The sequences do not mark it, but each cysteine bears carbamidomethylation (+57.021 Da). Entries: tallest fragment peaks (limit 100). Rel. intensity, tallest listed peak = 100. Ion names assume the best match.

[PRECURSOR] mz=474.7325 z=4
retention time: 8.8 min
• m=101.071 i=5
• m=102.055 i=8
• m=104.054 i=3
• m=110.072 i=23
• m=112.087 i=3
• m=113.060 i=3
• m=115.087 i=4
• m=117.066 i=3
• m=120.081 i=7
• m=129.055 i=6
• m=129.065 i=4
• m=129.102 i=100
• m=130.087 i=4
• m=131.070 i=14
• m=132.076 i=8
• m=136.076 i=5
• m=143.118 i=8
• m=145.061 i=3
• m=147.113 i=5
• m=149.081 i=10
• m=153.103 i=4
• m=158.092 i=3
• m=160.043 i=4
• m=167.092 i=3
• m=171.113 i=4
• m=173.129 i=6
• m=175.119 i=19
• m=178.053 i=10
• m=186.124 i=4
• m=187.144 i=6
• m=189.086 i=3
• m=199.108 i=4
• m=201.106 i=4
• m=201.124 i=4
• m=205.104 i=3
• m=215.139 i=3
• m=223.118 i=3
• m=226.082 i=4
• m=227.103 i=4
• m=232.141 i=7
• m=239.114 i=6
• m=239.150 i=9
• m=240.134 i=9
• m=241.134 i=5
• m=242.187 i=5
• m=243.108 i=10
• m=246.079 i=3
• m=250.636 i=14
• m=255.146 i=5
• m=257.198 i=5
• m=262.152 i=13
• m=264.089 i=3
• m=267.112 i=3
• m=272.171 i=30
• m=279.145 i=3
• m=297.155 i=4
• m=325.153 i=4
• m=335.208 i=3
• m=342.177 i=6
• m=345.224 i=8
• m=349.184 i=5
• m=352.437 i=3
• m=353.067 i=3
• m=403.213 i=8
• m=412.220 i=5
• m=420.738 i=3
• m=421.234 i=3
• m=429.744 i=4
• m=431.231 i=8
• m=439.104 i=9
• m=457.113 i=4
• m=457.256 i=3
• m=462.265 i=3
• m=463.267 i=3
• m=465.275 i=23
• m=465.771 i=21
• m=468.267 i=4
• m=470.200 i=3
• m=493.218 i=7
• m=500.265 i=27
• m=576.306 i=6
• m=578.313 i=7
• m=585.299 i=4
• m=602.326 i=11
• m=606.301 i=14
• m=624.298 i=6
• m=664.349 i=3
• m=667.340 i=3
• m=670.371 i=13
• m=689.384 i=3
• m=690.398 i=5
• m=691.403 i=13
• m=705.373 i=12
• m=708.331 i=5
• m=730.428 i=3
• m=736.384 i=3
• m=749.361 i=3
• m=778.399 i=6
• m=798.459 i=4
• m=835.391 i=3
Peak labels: 102.055 E immonium | 104.054 M immonium | 110.072 H immonium | 112.087 R-NH3 immonium | 117.066 a2 | 145.061 b2 | 158.092 y1-NH3 | 175.119 y1 | 250.636 y4²⁺ | 255.146 y2-NH3 | 272.171 y2 | 403.213 y3 | 468.267 y8²⁺ | 470.200 b5 | 500.265 y4 | 576.306 y10²⁺ | 670.371 y6 | 798.459 y7
Best match: GSTHSTSSSEHKGLPMPR (very high)
Chemical formula: C77H126N26O28S
Precursor error: +2.8 ppm
Organism: Mus musculus
Neutral mass: 1894.901 Da

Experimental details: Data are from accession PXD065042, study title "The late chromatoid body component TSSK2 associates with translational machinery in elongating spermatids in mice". Sample from Mus musculus. The study asks what the late chromatoid body does in elongating mouse spermatids, by identifying proteins that interact with its marker kinase TSSK2. TSSK2 complexes were immunoprecipitated from adult mouse testis lysate in two replicates and compared with a control mouse IgG immunoprecipitation by LC-MS/MS. Conditions of this sample: strain: C57BL/6; material: testis lysate; treatment: anti-TSSK2 immunoprecipitation; extract: co-immunoprecipitation on Protein G beads. The digesting enzyme was trypsin. Spectra were recorded on Q Exactive HF using HCD fragmentation.